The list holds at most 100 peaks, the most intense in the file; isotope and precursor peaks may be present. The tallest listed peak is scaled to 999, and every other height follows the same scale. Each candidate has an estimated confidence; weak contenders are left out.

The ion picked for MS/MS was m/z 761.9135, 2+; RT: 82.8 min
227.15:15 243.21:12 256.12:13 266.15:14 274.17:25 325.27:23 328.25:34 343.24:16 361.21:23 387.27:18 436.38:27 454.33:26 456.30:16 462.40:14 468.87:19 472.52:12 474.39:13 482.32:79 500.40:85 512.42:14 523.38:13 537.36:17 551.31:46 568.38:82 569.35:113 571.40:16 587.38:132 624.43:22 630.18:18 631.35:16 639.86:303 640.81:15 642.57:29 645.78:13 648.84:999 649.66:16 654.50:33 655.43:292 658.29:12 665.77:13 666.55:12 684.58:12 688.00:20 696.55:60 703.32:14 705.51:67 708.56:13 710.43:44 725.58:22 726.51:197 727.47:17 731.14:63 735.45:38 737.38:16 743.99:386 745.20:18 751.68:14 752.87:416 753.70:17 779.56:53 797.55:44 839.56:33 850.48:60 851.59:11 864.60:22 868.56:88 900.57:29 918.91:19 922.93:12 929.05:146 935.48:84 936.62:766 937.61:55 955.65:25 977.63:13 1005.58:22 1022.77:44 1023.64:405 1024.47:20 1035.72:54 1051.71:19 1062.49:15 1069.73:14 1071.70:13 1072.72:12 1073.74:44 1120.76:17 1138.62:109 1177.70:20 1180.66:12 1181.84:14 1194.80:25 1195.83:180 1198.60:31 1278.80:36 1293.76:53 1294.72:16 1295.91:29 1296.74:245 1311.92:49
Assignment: LLTGDSPLASNELGK[+8.0142] 99%
PTMs: a heavy SILAC label on K15
Formula: C59[13C]6H111N15[15N]2O24
Calculated mass: 1521.8130 Da
Bond coverage: 12 of 14
Precursor neutral mass: 1521.812 Da
Residues the ladder does not order: L13-K15
Assignments: 325.27 y3; 328.25 b3; 436.38 y4-H2O; 454.33 y4; 482.32 b5-H2O; 500.40 b5; 551.31 y5-NH3; 568.38 y5; 569.35 b6-H2O; 587.38 b6; 639.86 y13-H2O++; 648.84 y13++; 655.43 y6; 705.51 y14++; 726.51 y7; 727.47 y7 iso1; 752.87 precursor-H2O++; 779.56 b8-H2O; 797.55 b8; 839.56 y8; 850.48 b9-H2O; 851.59 b9-H2O iso1; 868.56 b9; 936.62 y9; 955.65 b10; 1005.58 y10-H2O; 1023.64 y10; 1024.47 y10 iso1; 1138.62 y11; 1177.70 y12-H2O; 1195.83 y12; 1198.60 b12; 1278.80 y13-H2O; 1293.76 b13-H2O; 1296.74 y13

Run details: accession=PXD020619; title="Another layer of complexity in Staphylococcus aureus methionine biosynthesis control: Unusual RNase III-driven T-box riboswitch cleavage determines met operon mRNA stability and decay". The sample was obtained from Staphylococcus aureus subsp. aureus str. Newman. The enzyme used for digestion was trypsin. The peptide ions were fragmented by CID. MS2 resolution: low (0.5 m/z tolerance).